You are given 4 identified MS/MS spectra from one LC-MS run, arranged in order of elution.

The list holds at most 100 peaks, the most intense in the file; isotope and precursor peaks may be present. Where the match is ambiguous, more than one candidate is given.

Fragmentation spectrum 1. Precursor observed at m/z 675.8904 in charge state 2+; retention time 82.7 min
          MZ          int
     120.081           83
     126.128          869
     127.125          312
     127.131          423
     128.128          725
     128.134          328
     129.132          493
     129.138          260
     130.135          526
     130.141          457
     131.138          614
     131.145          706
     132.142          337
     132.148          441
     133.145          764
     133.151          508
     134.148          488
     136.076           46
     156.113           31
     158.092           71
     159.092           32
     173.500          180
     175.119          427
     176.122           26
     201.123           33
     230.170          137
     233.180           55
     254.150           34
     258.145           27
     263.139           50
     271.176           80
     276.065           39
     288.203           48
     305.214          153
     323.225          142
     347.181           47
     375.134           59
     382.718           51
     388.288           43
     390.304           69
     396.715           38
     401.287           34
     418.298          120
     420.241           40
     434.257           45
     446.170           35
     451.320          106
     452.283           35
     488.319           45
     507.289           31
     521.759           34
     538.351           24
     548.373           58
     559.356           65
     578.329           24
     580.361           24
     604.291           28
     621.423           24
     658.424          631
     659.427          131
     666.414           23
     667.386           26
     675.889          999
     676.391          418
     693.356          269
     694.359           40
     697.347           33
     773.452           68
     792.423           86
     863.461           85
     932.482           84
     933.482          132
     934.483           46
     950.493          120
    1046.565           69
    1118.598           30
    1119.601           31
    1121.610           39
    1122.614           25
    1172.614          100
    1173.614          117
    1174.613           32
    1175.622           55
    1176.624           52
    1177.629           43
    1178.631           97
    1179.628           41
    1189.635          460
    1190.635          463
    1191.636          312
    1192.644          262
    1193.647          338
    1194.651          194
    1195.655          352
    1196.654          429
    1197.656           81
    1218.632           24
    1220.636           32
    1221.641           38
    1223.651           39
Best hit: [TMTpro]-LC[Carbamidomethyl]DVASLLR (0.99)
Matched intensity: 70%
Source protein: ELAV-like protein (Elavl2, A0ABK0LVM2)
Residues: 159-167
Residues the ladder does not order: none
Peak annotations: tag reporter (126.128), tag reporter (127.125), tag reporter (127.131), tag reporter (128.128), tag reporter (128.134), tag reporter (129.132), tag reporter (129.138), tag reporter (130.135), tag reporter (130.141), tag reporter (131.138), tag reporter (131.145), tag reporter (132.142), tag reporter (132.148), tag reporter (133.145), tag reporter (133.151), tag reporter (134.148), y1-NH3 (158.092), y1 (175.119), y1 isotope (176.122), int. VAS (258.145), y2-NH3 (271.176), y2 (288.203), intact tag (305.214), int. C[Carbamidomethyl]DV (375.134), a1 (390.304), y3 (401.287), b1 (418.298), int. C[Carbamidomethyl]DVA (446.170), y4 (488.319), y5 (559.356), b2 (578.329), y6 (658.424), y6 isotope (659.427), parent++ (675.889), parent++ isotope (676.391), b3 (693.356), b3 isotope (694.359), y7 (773.452), b4 (792.423), b5 (863.461), b6-H2O (932.482), y8 (933.482), y8 isotope (934.483), b6 (950.493)

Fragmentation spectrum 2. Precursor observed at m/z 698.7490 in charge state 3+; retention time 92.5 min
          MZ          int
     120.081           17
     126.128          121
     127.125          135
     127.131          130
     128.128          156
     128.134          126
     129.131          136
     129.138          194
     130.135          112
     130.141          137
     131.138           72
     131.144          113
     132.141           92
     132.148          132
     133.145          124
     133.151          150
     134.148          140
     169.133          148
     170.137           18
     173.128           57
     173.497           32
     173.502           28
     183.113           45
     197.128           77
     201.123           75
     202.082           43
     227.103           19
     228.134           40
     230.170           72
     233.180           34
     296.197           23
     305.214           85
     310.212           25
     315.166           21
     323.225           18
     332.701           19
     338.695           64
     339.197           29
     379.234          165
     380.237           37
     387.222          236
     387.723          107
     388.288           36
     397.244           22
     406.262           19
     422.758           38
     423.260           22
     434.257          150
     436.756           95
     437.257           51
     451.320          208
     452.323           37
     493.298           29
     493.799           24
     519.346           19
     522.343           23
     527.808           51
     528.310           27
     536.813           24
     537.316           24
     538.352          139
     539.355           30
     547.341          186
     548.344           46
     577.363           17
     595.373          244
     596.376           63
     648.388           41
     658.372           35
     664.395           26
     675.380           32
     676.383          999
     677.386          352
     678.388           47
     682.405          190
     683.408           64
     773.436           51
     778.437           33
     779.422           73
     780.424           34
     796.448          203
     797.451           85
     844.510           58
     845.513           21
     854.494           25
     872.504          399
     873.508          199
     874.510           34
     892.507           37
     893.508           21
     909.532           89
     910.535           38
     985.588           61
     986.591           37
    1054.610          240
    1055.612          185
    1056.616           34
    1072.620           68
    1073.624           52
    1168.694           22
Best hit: [TMTpro]-EIEPVLSILNSGSK[TMTpro] (0.99)
Matched intensity: 85%
Source protein: Nitric oxide synthase 1 (Nos1, P29476)
Residues: 203-216
Residues the ladder does not order: none
Peak annotations: tag reporter (126.128), tag reporter (127.125), tag reporter (127.131), tag reporter (128.128), tag reporter (128.134), tag reporter (129.131), tag reporter (129.138), tag reporter (130.135), tag reporter (130.141), tag reporter (131.138), tag reporter (131.144), tag reporter (132.141), tag reporter (132.148), tag reporter (133.145), tag reporter (133.151), tag reporter (134.148), int. PV-CO (169.133), int. PV-CO isotope (170.137), int. LS-CO (173.128), int. LS-H2O (183.113), int. PV (197.128), int. LS (201.123), int. NS (202.082), int. EP (227.103), int. LN (228.134), intact tag (305.214), int. PVL (310.212), int. LNS (315.166), y4-H2O++ (332.701), int. PVLS (397.244), a1 (406.262), b1 (434.257), y1 (451.320), y1 isotope (452.323), a2 (519.346), y2 (538.352), y2 isotope (539.355), b2 (547.341), b2 isotope (548.344), y3-H2O (577.363), y3 (595.373), y3 isotope (596.376), a3 (648.388), b3-H2O (658.372), y4-H2O (664.395), b3 (676.383), b3 isotope (677.386), b3 2nd isotope (678.388), y4 (682.405), y4 isotope (683.408), b4 (773.436), y5-H2O (778.437), y5-NH3 (779.422), y5-NH3 isotope (780.424), y5 (796.448), y5 isotope (797.451), a5 (844.510), a5 isotope (845.513), b5-H2O (854.494), b5 (872.504), b5 isotope (873.508), b5 2nd isotope (874.510), y6-NH3 (892.507), y6-NH3 isotope (893.508), y6 (909.532), y6 isotope (910.535), b6 (985.588), b6 isotope (986.591), b7-H2O (1054.610), b7-H2O isotope (1055.612), b7-H2O 2nd isotope (1056.616), b7 (1072.620), b7 isotope (1073.624)

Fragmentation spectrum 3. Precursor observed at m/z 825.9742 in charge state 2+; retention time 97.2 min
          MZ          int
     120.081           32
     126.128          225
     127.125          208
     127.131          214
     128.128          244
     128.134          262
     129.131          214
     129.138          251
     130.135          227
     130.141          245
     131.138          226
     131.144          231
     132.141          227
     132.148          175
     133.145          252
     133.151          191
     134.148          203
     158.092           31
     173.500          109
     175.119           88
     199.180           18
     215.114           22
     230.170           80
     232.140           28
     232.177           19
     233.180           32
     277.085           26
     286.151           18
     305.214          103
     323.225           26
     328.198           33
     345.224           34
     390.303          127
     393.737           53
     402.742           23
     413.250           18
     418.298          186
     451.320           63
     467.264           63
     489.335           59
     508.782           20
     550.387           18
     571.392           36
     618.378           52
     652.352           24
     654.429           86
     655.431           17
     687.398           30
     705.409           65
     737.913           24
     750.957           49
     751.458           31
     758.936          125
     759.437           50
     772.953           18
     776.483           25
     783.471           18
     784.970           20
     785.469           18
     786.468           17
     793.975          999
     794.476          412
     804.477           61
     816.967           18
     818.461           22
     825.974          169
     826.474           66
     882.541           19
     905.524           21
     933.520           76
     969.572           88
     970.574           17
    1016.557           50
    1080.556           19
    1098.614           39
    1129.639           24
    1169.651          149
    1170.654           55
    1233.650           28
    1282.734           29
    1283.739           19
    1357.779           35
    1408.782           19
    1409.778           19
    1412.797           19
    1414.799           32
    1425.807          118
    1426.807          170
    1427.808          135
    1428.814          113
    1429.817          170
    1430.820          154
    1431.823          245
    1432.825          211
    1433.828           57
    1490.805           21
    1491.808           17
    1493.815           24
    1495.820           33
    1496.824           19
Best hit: [TMTpro]-IAESVEM[Oxidation]LILGR (0.99)
Matched intensity: 72%
Source protein: Solute carrier family 2, facilitated glucose transporter member 3 (Slc2a3, Q07647)
Residues: 113-124
Residues the ladder does not order: none
Peak annotations: tag reporter (126.128), tag reporter (127.125), tag reporter (127.131), tag reporter (128.128), tag reporter (128.134), tag reporter (129.131), tag reporter (129.138), tag reporter (130.135), tag reporter (130.141), tag reporter (131.138), tag reporter (131.144), tag reporter (132.141), tag reporter (132.148), tag reporter (133.145), tag reporter (133.151), tag reporter (134.148), y1-NH3 (158.092), y1 (175.119), y2-NH3 (215.114), y2 (232.140), intact tag (305.214), y3-NH3 (328.198), y3 (345.224), a1 (390.303), b1 (418.298), b2 (489.335), y5 (571.392), b3 (618.378), y6-CH4SO (654.429), y6-CH4SO isotope (655.431), b4-H2O (687.398), b4 (705.409), a5 (776.483), y7-CH4SO (783.471), parent-CH4SO++ (793.975), parent-CH4SO++ isotope (794.476), b5 (804.477), parent-H2O++ (816.967), parent++ (825.974), parent++ isotope (826.474), y8-CH4SO (882.541), a6 (905.524), b6 (933.520), y9-CH4SO (969.572), y9-CH4SO isotope (970.574), b7-CH4SO (1016.557), b7 (1080.556), y10-CH4SO (1098.614), b8-CH4SO (1129.639), y11-CH4SO (1169.651), y11-CH4SO isotope (1170.654), y11 (1233.650)

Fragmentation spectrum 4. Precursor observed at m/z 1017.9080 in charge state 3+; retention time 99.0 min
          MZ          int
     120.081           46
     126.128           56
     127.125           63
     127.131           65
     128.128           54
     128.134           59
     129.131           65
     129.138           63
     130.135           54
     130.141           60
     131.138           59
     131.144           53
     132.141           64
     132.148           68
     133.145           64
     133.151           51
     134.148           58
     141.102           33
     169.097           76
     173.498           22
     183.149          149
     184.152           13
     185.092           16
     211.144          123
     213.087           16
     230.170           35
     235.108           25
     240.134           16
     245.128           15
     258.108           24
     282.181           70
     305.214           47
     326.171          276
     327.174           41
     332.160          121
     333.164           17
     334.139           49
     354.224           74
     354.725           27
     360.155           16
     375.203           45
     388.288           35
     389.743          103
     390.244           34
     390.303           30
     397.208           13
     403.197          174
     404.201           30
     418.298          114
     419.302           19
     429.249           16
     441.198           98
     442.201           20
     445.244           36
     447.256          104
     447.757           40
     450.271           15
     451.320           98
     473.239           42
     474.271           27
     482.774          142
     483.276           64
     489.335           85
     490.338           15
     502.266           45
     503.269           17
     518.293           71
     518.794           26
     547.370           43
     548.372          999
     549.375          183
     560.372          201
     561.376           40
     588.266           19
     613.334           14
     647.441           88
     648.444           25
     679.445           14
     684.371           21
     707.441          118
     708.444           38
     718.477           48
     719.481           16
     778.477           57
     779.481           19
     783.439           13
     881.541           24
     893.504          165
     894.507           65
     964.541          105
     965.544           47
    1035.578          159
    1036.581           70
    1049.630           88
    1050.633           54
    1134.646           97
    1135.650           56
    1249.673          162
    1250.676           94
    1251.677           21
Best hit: [TMTpro]-IAAFADAAVDPIDFPLAPAYAVPK[TMTpro] (0.99)
Matched intensity: 86%
Source protein: Acetyl-CoA acetyltransferase, mitochondrial (Acat1, P17764)
Residues: 309-332
Residues the ladder does not order: P11-A17, P18-A19
Peak annotations: imm. F (120.081), tag reporter (126.128), tag reporter (127.125), tag reporter (127.131), tag reporter (128.128), tag reporter (128.134), tag reporter (129.131), tag reporter (129.138), tag reporter (130.135), tag reporter (130.141), tag reporter (131.138), tag reporter (131.144), tag reporter (132.141), tag reporter (132.148), tag reporter (133.145), tag reporter (133.151), tag reporter (134.148), int. AP-CO (141.102), int. AP (169.097), int. PI-CO (183.149), int. PI-CO isotope (184.152), int. DP-CO (185.092), int. PI (211.144), int. DP (213.087), int. AY (235.108), int. APA (240.134), int. FP (245.128), int. ADA (258.108), int. PLA (282.181), intact tag (305.214), int. DPI (326.171), int. DPI isotope (327.174), int. PAY (332.160), int. PAY isotope (333.164), int. FAD (334.139), int. DFP (360.155), a1 (390.303), int. APAY (403.197), int. APAY isotope (404.201), b1 (418.298), b1 isotope (419.302), int. FPLA (429.249), int. DPID (441.198), int. DPID isotope (442.201), int. PLAPA (450.271), y1 (451.320), int. PIDF (473.239), b2 (489.335), b2 isotope (490.338), int. PAYAV (502.266), int. PAYAV isotope (503.269), y2 (548.372), y2 isotope (549.375), b3 (560.372), b3 isotope (561.376), int. PLAPAY (613.334), y3 (647.441), y3 isotope (648.444), a4 (679.445), b4 (707.441), b4 isotope (708.444), y4 (718.477), y4 isotope (719.481), b5 (778.477), b5 isotope (779.481), y5 (881.541), b6 (893.504), b6 isotope (894.507), b7 (964.541), b7 isotope (965.544), b8 (1035.578), b8 isotope (1036.581), y7 (1049.630), y7 isotope (1050.633), b9 (1134.646), b9 isotope (1135.650), b10 (1249.673), b10 isotope (1250.676), b10 2nd isotope (1251.677)

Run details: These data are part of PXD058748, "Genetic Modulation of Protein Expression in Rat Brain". Sample species: Rattus norvegicus. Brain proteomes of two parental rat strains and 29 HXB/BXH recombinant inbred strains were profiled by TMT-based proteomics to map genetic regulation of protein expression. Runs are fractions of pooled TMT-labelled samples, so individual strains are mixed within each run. Sample conditions: material: whole brain. The digest was prepared with trypsin. The peptide ions were fragmented by HCD; the mass spectrometer was Orbitrap Fusion.